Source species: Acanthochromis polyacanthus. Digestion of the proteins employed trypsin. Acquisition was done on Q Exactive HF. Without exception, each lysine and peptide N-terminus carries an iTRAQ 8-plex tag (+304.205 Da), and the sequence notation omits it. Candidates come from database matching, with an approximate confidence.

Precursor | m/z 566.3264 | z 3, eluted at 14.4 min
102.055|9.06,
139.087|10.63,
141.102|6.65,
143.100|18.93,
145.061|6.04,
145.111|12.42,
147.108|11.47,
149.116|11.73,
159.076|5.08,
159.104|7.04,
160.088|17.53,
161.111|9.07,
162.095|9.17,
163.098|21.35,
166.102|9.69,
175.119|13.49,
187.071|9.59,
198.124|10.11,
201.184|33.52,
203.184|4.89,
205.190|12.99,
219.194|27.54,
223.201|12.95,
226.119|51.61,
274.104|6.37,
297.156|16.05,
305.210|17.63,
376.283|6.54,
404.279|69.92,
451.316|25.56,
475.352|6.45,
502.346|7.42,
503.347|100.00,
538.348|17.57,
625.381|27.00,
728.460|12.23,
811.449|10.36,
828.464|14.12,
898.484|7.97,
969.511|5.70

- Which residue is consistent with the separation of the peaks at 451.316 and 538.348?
  A gap of 87.032 fits serine (S), residue mass 87.032.

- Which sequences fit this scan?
  - VVPQASGESSK | secure

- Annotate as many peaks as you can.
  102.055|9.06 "imm. E",
139.087|10.63 "n/a",
141.102|6.65 "n/a",
143.100|18.93 "n/a",
145.061|6.04 "internal-SG",
145.111|12.42 "n/a",
147.108|11.47 "n/a",
149.116|11.73 "n/a",
159.076|5.08 "internal-AS",
159.104|7.04 "n/a",
160.088|17.53 "n/a",
161.111|9.07 "n/a",
162.095|9.17 "n/a",
163.098|21.35 "n/a",
166.102|9.69 "n/a",
175.119|13.49 "n/a",
187.071|9.59 "internal-GE",
198.124|10.11 "internal-PQ-CO",
201.184|33.52 "n/a",
203.184|4.89 "n/a",
205.190|12.99 "n/a",
219.194|27.54 "n/a",
223.201|12.95 "n/a",
226.119|51.61 "internal-PQ",
274.104|6.37 "internal-SGE",
297.156|16.05 "internal-PQA",
305.210|17.63 "whole tag",
376.283|6.54 "a1",
404.279|69.92 "b1",
451.316|25.56 "y1",
475.352|6.45 "a2",
502.346|7.42 "n/a",
503.347|100.00 "b2",
538.348|17.57 "y2",
625.381|27.00 "y3",
728.460|12.23 "b4",
811.449|10.36 "y5",
828.464|14.12 "n/a",
898.484|7.97 "n/a",
969.511|5.70 "y7"

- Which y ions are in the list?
  y1, y2, y3, y5 and y7.